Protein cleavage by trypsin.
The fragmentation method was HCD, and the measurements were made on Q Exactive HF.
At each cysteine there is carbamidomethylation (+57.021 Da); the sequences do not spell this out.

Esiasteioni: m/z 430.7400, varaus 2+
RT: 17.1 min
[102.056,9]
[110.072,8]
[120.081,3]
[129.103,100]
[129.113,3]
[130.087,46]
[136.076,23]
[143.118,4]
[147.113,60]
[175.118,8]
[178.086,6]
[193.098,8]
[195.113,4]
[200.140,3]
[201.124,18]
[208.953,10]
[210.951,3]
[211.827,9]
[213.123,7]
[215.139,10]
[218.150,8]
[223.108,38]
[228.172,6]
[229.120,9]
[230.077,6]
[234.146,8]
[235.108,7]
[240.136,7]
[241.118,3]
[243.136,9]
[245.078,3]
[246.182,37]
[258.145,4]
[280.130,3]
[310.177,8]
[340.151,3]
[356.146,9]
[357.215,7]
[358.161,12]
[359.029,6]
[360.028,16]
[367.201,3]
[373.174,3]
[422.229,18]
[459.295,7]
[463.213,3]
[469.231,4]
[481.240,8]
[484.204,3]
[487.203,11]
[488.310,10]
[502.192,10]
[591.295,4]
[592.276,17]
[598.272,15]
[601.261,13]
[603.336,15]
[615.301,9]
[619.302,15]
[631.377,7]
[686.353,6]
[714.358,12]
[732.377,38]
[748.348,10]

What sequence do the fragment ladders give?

Charge 2+ and m/z 430.7400 put the neutral mass of the precursor at 859.465 Da.

y ladder (C-terminus first), start = water + proton (19.018):
y1 147.113: +128.095 = K
y2 246.182: +99.069 = V
y4 488.310: +242.128 = a gap that may be E + L/I, or K + N (this step gives no order)
y5 603.336: +115.026 = D
y6 732.377: +129.041 = E
How far from the last y ion to MH+? 128.10 = K

In the b series, reading runs from the N-terminus and begins at a proton (1.007):
b2 258.145: +257.138 = a gap that may be E + K, or R + T (this step gives no order)
b3 373.174: +115.029 = D
b5 615.301: +242.127 = a gap that may be E + L/I, or K + N (this step gives no order)
MH+ less water exceeds the last b ion by 227.16, corresponding to a gap that may be K + V (this step gives no order)

The steps fix KED<gap 242.127>VK, where a mass stands for residues that they leave open.

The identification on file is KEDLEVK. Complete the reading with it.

The gap of 242.127 is LE, calculated 242.127.
The peptide's calculated mass is 859.465 Da.

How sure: 99%
Identified fragments:
Imm-E: 102.056
y1-H2O: 129.103
y1-NH3: 130.087
y1: 147.113
y2-H2O: 228.172
b2-H2O: 240.136
b2-NH3: 241.118
y2: 246.182
b2: 258.145
EDL-H2O internal: 340.151
b3-NH3: 356.146
y3-H2O: 357.215
EDL internal: 358.161
b3: 373.174
precursor-NH3²⁺: 422.229
b4-NH3: 469.231
EDLE internal: 487.203
y4: 488.310
b5-NH3: 598.272
y5: 603.336
b5: 615.301
y6: 732.377